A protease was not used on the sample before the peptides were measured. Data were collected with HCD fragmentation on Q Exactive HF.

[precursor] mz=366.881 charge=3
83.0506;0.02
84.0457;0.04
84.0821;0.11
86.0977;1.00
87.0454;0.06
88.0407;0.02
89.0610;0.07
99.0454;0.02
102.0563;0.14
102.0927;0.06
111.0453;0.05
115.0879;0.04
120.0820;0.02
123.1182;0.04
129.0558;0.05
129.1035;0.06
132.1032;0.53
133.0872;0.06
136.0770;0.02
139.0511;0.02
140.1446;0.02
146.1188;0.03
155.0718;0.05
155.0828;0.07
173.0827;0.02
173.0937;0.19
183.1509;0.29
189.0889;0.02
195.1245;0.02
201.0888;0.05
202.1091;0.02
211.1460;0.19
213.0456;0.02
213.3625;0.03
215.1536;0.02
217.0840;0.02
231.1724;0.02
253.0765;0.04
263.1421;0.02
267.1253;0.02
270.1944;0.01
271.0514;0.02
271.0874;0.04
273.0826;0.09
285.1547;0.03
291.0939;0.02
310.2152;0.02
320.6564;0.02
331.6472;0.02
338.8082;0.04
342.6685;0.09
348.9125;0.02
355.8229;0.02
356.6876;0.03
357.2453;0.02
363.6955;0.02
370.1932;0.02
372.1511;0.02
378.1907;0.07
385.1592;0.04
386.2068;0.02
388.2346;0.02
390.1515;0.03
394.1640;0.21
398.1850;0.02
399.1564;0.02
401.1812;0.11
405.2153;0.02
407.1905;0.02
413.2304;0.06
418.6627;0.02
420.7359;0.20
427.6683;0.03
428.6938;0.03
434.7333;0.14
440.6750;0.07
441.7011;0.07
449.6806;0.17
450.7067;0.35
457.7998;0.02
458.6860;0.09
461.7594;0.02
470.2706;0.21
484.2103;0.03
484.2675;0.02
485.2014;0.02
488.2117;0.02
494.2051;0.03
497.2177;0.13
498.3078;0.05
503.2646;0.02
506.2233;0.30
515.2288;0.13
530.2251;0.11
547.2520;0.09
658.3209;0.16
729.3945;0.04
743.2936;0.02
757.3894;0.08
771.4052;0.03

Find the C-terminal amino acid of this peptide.
Leucine or isoleucine (L/I).

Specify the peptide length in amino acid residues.
The peptide is 9 residues long.

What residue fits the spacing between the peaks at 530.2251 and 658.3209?
A residue mass of 128.0950, that of lysine (K), matches the observed gap of 128.0958.

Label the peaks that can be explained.
132.1032 y1 +L | 231.1724 y2 +V | 401.1812 b3 +RED | 530.2251 b4 +E | 658.3209 b5 +K | 378.1907 b6^2+ +P | 434.7333 b7^2+ +L | 484.2675 b8^2+ +V | 320.6564 b5-18^2+ | 310.2152 int. PLV | 84.0457 imm(E-18) | 84.0821 imm(K-17) | 86.0977 imm(L/I) | 88.0407 imm(D) | 102.0563 imm(E)

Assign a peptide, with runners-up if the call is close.
REDEKPLVL [99%]

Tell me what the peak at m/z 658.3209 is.
m/z 658.3209 is b5: the first 5 residues (REDEK), charge 1+.

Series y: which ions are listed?
y1 and y2.

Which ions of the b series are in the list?
b3, b4, b5, b6, b7 and b8.

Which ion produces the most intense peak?
m/z: 86.0977 | Ion: imm(L/I) | Description: the immonium ion of leucine or isoleucine